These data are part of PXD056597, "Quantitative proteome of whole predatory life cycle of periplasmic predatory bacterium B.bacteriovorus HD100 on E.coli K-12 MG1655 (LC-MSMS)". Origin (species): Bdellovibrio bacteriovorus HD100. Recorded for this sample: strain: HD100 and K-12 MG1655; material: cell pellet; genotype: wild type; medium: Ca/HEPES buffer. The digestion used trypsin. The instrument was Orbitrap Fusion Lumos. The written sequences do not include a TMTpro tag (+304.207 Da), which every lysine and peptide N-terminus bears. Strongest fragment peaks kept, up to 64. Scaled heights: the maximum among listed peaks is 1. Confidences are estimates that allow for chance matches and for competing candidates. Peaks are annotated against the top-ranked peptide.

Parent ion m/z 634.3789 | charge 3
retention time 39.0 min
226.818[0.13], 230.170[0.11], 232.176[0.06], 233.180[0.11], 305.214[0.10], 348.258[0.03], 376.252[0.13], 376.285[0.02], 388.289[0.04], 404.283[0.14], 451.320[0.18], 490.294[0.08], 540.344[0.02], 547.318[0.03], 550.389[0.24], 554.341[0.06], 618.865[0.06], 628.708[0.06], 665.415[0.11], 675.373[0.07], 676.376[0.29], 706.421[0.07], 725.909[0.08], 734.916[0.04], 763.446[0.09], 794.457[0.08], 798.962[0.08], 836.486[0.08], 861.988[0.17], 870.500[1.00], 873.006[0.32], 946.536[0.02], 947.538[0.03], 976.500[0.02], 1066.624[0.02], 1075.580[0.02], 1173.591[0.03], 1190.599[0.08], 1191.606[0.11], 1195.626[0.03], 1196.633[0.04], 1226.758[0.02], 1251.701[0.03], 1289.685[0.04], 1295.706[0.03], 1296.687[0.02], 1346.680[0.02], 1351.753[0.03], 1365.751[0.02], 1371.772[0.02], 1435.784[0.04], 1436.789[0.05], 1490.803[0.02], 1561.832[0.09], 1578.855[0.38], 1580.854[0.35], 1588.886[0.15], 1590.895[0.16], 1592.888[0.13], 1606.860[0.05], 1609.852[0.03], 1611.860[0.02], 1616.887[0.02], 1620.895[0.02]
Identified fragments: 451.32 (y1 +K); 550.39 (y2 +V); 665.42 (y3 +D); 794.46 (y4 +E); 1226.76 (y5 +K); 706.42 (y7²⁺ +GQ); 763.45 (y8²⁺ +N); 376.25 (b1 +A); 490.29 (b2 +N); 547.32 (b3 +G); 675.37 (b4 +Q); 554.34 (b5²⁺ +K); 618.87 (b6²⁺ +E); 1351.75 (b7 +D); 676.38 (b7²⁺); 725.91 (b8²⁺ +V); 348.26 (a1); 628.71 (prec-NH3³⁺); 305.21 (whole tag)
Candidate sequences: {"ANGQKEDVK": 0.99}
Modified residues: only the fixed ones; Elemental formula: C64[13C]21H144N16[15N]6O25; Precursor error: -2.7 ppm; Intensity explained: 29%; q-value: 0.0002; Protein match: Aconitate hydratase (acnA, Q6MIH9); Position in protein: 858-866; Protein's organism: Bdellovibrio bacteriovorus